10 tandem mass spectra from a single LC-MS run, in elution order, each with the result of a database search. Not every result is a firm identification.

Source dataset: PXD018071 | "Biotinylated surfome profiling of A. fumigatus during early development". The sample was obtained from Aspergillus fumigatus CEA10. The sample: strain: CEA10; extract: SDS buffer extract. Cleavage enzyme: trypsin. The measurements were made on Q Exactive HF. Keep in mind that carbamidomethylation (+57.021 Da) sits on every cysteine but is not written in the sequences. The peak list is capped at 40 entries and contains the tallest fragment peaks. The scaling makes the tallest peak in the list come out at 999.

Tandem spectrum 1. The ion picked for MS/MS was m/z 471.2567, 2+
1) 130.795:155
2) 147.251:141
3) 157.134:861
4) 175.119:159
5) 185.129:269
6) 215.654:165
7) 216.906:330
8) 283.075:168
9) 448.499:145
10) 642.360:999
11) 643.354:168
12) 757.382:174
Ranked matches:
- ALDPELQR (75%)
Peak labels:
642.360  y5
157.134  a2
185.129  b2
757.382  y6
175.119  y1

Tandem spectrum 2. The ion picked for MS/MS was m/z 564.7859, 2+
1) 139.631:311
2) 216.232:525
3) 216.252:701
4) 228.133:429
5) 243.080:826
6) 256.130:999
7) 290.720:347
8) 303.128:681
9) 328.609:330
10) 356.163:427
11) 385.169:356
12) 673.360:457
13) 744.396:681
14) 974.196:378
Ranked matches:
- AESPAQTAPTR (55%)
Peak labels:
256.130  SPA internal
744.396  y7
673.360  y6
385.169  b4

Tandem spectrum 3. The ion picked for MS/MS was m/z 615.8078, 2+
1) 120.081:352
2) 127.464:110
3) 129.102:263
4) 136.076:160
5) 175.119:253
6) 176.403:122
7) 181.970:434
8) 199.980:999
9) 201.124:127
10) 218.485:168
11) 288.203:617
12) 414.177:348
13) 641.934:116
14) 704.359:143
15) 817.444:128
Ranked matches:
- (+42.01)-SFHLTAEDIR (75%)
Peak labels:
288.203  y2
120.081  imm. F
414.177  b3
175.119  y1
704.359  y6
817.444  y7

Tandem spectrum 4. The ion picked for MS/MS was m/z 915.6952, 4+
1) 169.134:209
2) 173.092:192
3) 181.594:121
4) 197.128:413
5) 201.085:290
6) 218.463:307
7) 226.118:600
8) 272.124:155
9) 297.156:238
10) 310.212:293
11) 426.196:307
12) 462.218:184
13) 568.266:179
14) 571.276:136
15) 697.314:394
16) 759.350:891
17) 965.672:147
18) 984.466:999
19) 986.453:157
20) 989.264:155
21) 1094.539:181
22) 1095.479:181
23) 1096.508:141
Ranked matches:
- AEAPQAEPATTEAATQAEAPVIIDTAQPQPAEDEAK (60%)
Peak labels:
984.466  y9
759.350  y7
226.118  PQ internal
197.128  PV internal
697.314  b7
426.196  EAPQ internal
310.212  PVI internal
201.085  b2
297.156  APQ internal
169.134  PV-28 internal
173.092  a2
462.218  y4
1095.479  y10-17
568.266  b6
272.124  b3

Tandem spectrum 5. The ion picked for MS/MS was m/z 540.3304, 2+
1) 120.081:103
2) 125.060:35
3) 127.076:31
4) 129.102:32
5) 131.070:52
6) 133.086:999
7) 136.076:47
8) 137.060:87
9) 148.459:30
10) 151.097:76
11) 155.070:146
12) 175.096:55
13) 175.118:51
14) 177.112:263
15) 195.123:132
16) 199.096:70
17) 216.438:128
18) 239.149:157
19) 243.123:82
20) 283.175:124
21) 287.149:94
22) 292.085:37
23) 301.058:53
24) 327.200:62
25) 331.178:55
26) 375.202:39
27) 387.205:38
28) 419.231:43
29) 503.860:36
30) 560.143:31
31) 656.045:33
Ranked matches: unknown

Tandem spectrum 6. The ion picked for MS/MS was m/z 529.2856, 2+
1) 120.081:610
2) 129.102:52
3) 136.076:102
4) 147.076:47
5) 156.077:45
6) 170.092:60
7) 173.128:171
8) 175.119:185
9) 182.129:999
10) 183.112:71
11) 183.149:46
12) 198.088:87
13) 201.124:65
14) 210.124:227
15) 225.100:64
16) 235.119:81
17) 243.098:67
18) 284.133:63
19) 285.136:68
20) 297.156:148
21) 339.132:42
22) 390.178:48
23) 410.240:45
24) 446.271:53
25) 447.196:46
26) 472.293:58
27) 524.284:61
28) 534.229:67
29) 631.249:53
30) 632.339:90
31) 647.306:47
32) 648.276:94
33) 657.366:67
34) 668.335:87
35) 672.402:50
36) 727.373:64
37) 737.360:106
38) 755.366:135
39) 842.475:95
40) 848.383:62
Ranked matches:
- QSPLADTIGR (80%)
Peak labels:
175.119  y1
842.475  y8
632.339  y6
198.088  b2-18
446.271  y4

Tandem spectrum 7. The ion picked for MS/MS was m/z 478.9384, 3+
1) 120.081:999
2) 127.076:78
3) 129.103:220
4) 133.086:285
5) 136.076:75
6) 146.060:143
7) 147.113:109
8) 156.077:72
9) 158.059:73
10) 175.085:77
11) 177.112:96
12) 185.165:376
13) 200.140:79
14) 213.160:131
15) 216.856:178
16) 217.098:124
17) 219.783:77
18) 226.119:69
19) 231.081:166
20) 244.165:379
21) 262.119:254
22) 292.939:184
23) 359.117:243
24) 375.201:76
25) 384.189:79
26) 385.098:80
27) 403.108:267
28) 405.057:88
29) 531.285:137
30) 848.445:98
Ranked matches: no confident match

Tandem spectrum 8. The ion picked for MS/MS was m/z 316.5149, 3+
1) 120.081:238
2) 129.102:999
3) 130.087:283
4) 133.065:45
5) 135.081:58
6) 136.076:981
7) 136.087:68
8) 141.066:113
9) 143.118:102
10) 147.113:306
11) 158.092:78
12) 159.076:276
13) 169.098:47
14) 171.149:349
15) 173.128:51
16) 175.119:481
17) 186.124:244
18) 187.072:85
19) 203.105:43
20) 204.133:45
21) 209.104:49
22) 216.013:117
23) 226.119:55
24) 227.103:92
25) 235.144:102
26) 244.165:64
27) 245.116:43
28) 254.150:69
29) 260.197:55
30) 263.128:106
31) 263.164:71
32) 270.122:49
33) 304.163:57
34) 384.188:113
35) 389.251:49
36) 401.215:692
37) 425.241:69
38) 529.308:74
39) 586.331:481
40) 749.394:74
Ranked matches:
- VVYGKPER (98%)
Explained intensity: 50%
Peak labels:
136.076  imm. Y
401.215  y3
175.119  y1
586.331  y5
171.149  a2
186.124  GK internal
384.188  y3-17
227.103  PE internal
158.092  y1-17
749.394  y6
529.308  y4
304.163  y2

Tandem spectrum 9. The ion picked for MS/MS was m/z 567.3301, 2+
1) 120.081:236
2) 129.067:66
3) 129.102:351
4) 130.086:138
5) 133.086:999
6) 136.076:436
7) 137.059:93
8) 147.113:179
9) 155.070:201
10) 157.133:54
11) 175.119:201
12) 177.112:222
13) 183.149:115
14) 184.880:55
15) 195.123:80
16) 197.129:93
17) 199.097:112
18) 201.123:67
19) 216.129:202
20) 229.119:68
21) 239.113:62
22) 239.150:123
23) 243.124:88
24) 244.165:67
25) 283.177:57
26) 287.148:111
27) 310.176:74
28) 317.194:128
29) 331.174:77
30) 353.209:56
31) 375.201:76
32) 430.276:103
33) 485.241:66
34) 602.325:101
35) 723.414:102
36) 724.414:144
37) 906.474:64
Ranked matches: unassigned

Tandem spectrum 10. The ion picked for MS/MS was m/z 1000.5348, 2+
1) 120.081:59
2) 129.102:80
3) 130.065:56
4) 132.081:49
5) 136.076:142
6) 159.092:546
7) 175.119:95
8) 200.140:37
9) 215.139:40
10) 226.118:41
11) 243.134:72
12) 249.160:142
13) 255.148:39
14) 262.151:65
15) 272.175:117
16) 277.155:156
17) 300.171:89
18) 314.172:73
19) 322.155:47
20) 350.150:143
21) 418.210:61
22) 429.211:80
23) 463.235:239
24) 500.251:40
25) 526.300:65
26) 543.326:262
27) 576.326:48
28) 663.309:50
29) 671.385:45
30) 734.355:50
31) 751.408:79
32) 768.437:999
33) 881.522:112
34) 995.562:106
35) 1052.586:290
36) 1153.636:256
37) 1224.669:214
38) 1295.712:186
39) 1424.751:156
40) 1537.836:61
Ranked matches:
- IYWLEAATGNIPGAPALSR (99%)
Explained intensity: 90%
Peak labels:
768.437  y8
159.092  imm. W
1052.586  y11
543.326  y5
1153.636  y12
463.235  b3
1224.669  y13
1295.712  y14
277.155  b2
1424.751  y15
350.150  YW internal
136.076  imm. Y
249.160  a2
272.175  WL-28 internal
881.522  y9
995.562  y10
175.119  y1
300.171  WL internal
429.211  WLE internal
751.408  y8-17
314.172  LEA internal
243.134  LE internal
526.300  y5-17
262.151  y2
1537.836  y16
322.155  YW-28 internal
671.385  y7
226.118  PGA internal
215.139  LE-28 internal
500.251  WLEA internal